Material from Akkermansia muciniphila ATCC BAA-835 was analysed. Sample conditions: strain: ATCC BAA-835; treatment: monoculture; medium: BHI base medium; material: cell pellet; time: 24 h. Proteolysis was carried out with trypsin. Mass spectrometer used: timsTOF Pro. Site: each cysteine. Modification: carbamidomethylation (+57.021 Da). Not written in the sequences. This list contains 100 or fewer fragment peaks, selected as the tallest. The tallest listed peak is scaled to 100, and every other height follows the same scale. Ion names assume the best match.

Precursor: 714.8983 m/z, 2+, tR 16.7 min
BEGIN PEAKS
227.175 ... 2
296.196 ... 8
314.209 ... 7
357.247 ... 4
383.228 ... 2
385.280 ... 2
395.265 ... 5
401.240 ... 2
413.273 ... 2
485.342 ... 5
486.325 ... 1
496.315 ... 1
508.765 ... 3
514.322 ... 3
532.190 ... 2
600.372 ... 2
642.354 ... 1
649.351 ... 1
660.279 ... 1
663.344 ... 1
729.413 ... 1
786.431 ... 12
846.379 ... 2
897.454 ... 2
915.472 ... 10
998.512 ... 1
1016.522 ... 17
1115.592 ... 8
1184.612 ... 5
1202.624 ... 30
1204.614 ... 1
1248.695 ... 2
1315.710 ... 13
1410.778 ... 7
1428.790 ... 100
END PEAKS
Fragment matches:
357.247	y(3) +PLK
485.342	y(4) +K
600.372	y(5) +D
729.413	y(6) +E
786.431	y(7) +G
915.472	y(8) +E
1016.522	y(9) +T
508.765	y(9)^2
1115.592	y(10) +V
1202.624	y(11) +S
1315.710	y(12) +L
227.175	b(2) +LL
314.209	b(3) +S
413.273	b(4) +V
514.322	b(5) +T
897.454	y(8)-18
998.512	y(9)-18
1184.612	y(11)-18
649.351	y(12)-18^2
296.196	b(3)-18
395.265	b(4)-18
496.315	b(5)-18
385.280	a(4)
486.325	a(5)
1428.790	parent
401.240	int. LSVT
Suggested sequence: LLSVTEGEDKPLK
Match confidence: secure
Mods: none
Calculated monoisotopic mass: 1427.7872 Da
Mass error: -3.6 ppm
Matched intensity: 93%
Backbone bonds with an ion: 10 of 12
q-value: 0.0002
Species: Akkermansia muciniphila
Measured neutral mass: 1427.782 Da
Termini: one end was not made by the enzyme